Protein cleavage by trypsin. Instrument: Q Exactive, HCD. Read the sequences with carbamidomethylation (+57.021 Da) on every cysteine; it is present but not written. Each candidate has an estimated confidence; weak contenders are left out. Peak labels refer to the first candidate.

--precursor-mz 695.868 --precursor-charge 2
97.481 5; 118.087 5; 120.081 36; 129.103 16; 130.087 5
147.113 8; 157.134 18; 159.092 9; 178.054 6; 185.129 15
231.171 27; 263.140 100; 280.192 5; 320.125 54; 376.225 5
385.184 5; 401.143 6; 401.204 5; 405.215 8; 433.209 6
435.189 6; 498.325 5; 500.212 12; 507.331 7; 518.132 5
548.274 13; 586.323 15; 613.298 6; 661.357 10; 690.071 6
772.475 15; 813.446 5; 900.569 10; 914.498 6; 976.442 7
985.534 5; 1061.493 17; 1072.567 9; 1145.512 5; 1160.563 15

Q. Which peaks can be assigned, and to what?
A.
118.087: y1
231.171: y2
185.129: b2
401.204: b4
548.274: b5
661.357: b6
1061.493: b11
1160.563: b12
157.134: a2
433.209: internal FIDG
120.081: imm F

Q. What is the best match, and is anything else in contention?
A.
1. AITDFIDGGGNVLV (near certain)

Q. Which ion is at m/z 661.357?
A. The signal at m/z 661.357 corresponds to b6, namely the first 6 residues (AITDFI), charge 1+.

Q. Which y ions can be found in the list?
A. y1 and y2.

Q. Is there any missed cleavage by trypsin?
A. No.

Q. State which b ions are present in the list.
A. b2, b4, b5, b6, b11 and b12.